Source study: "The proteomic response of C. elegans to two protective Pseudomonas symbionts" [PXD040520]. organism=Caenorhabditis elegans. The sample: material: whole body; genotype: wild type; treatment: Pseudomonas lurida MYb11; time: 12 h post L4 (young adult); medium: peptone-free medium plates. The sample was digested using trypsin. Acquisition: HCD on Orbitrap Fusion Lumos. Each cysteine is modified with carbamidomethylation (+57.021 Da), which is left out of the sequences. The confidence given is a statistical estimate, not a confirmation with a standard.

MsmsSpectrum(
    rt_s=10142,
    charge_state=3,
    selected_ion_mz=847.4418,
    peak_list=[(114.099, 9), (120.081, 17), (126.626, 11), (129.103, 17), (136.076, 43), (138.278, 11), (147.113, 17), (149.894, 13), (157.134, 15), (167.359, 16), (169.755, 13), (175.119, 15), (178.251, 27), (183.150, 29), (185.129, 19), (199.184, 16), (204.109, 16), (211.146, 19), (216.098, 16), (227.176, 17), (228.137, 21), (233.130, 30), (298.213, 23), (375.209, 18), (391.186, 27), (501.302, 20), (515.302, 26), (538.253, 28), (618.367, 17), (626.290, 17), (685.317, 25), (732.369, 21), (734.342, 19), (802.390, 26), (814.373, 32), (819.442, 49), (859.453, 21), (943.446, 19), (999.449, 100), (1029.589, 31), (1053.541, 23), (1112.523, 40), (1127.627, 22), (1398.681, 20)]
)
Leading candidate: LAIVQFM(+15.99)PLLASQLGQEFFDEK - 0.99
PTMs: oxidation on M7
Formula: C118H182N26O34S
Precursor mass error: +0.1 ppm
Share of listed intensity explained: 54%
Bond coverage: 12 of 21
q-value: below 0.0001
Source protein: Probable serine/threonine-protein phosphatase PP2A regulatory subunit (paa-1, Q09543)
Protein's organism: Caenorhabditis elegans
Annotated peaks: y8 999.449, b7 819.442, y9 1112.523, y6 814.373, b9 1029.589, PL-CO internal 183.150, y4 538.253, y3 391.186, y5 685.317, b3 298.213, VQ internal 228.137, y12 1398.681, PL internal 211.146, b2 185.129, y1 147.113, LL internal 227.176, F immonium 120.081, y1-H2O 129.103, SQ internal 216.098, a2 157.134